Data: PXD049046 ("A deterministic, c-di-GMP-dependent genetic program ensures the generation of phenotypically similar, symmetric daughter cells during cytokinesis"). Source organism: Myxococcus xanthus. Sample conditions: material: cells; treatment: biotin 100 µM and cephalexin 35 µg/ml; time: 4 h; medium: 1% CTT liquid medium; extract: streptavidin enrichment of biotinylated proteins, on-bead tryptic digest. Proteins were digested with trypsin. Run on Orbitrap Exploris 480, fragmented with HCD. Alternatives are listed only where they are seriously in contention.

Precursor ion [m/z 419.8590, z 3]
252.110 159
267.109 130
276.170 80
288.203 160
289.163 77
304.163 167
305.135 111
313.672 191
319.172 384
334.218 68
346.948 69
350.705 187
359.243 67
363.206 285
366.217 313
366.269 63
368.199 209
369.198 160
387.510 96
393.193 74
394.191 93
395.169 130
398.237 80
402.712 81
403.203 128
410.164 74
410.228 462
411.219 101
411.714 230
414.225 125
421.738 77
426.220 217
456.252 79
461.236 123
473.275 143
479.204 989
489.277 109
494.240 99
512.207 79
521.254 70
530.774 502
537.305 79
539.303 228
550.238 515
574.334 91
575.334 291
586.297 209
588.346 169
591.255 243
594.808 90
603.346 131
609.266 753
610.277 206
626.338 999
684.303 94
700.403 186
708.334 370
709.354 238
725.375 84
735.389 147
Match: EHQVDVAC[Carbamidomethyl]SGR 0.99
Mods: carbamidomethylation on C8
Chemical formula: C49H80N18O19S
Calculated monoisotopic mass: 1256.5568 Da
Mass error: -1.3 ppm
Matched intensity: 31%
Bonds covered: 7 of 10
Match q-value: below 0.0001
Neutral mass: 1256.555 Da
Residues whose order the peaks leave open: E1-H2, S9-R11
Ion assignments: b2+ 267.109; b5++ 305.135; y3+ 319.172; b3+ 395.169; y4+ 479.204; b4+ 494.240; y5+ 550.238; b5-H2O+ 591.255; b5+ 609.266; b6+ 708.334